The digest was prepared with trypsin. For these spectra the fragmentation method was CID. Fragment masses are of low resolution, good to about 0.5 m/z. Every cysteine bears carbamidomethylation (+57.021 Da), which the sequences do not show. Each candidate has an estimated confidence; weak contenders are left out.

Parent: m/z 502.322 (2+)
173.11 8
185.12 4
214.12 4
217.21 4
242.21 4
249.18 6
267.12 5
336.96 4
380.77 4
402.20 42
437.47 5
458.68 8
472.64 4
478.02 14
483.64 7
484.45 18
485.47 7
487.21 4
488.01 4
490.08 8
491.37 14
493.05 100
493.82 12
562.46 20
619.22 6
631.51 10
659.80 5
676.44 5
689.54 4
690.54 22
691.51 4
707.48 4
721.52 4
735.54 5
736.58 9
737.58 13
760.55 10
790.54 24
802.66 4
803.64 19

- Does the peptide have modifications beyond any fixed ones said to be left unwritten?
  Yes. Modification(s): a heavy SILAC label on K8 and a heavy SILAC label on R9.

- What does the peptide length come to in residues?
  9 amino acid residues.

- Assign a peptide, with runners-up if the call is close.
  SIIQAGIK[Label:13C(6)15N(2)]R[Label:13C(6)15N(4)] 99%

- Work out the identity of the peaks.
  173.11 a2
185.12 y1
402.20 y7^2+
491.37 y4
493.05 precursor-H2O^2+
562.46 y5
690.54 y6
691.51 y6 iso1
802.66 b8-NH3
803.64 y7

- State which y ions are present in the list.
  y1, y4, y5, y6 and y7.

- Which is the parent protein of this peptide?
  ComE operon protein 2 (comEB, A0A0H3K8F5), residues 104 to 112.

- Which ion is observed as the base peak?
  m/z 493.05 is identified as precursor-H2O^2+, representing the whole peptide after loss of water.